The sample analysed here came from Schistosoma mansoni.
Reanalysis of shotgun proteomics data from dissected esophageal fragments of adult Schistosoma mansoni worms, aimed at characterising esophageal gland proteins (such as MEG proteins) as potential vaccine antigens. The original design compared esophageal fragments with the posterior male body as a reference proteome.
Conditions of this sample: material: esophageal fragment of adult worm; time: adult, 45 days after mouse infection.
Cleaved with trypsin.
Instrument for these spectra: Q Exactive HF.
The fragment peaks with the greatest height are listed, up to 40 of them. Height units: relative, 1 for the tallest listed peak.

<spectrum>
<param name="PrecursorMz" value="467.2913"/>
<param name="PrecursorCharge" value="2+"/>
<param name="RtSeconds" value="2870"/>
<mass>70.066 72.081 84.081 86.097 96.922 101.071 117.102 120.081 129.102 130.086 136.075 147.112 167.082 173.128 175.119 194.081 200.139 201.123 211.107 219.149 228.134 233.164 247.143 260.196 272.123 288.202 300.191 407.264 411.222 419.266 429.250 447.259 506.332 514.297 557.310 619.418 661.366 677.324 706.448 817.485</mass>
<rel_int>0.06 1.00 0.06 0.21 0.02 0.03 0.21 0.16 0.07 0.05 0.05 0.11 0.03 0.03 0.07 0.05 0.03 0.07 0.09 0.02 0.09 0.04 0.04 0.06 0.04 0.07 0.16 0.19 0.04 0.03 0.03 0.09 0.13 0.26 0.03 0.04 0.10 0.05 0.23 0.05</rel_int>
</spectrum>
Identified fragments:
72.081	imm(V)
706.448	y6+
86.097	imm(L/I)
407.264	y3+
120.081	imm(F)
300.191	int SIV
506.332	y4+
147.112	y1+
228.134	b2+
447.259	int SIVF
211.107	b2-NH3+
201.123	int SI
129.102	y1-H2O+
260.196	y2+
84.081	imm(K-NH3)
817.485	y7-NH3+
130.086	y1-NH3+
247.143	int VF
411.222	b4-NH3+
619.418	y5+
173.128	int SI-CO
200.139	a2+
101.071	imm(Q)
219.149	int VF-CO
Top candidate: VQSIVFIK
Certainty: 0.99
PTMs: none
Chemical formula: C45H76N10O11
Theoretical neutral mass: 932.5695 Da
Mass error: -1.6 ppm
Intensity explained: 73%
Backbone bonds with an ion: 6 of 7
Observed mass: 932.568 Da